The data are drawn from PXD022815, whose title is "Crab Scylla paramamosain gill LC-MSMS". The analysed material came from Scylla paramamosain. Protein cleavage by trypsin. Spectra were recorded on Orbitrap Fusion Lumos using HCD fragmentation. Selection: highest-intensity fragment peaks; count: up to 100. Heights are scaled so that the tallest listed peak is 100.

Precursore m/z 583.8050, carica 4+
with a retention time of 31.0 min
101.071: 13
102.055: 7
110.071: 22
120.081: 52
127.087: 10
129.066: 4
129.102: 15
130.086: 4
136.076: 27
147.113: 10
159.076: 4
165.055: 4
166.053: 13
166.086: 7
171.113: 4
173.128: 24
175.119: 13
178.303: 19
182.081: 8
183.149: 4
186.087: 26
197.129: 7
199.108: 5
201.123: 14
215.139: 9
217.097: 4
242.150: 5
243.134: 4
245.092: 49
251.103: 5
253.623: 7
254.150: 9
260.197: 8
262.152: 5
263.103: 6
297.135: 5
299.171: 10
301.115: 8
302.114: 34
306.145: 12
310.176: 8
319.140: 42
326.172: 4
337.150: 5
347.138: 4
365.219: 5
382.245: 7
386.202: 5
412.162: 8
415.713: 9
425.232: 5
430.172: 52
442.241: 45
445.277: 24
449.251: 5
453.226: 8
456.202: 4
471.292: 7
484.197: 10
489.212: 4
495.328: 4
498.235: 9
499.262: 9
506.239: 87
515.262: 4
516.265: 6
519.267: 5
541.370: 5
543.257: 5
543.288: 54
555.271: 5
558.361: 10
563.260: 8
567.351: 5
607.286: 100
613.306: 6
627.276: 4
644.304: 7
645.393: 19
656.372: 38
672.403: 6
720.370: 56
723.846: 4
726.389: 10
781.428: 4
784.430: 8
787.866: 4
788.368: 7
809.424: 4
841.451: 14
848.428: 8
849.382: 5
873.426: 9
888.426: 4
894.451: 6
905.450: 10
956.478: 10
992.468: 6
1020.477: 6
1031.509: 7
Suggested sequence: M(ox)AQHVPTLHPTSEELSIGQIK
Probability: 99%
Other candidates: none in contention
Modified residues: oxidation on M1; Chemical formula: C101H166N28O33S; Precursor mass error: +0.7 ppm; Explained intensity: 17%; Bonds covered: 10 of 20; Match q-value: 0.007; Species: Scylla paramamosain; Precursor neutral mass: 2331.191 Da; Order not fixed by the main ion series: M1-Q3, V5-L8, P10-E14, G18-Q19
Annotation: 147.113: y1; 260.197: y2; 445.277: y4; 558.361: y5; 645.393: y6; 347.138: b3; 484.197: b4; 894.451: b8; 1031.509: b9; 787.866: b14 2+; 129.102: y1-H2O; 130.086: y1-NH3; 519.267: b5-CH4SO; 319.140: a3; 456.202: a4; 101.071: imm Q; 102.055: imm E; 110.071: imm H; 788.368: b14 2+ M+1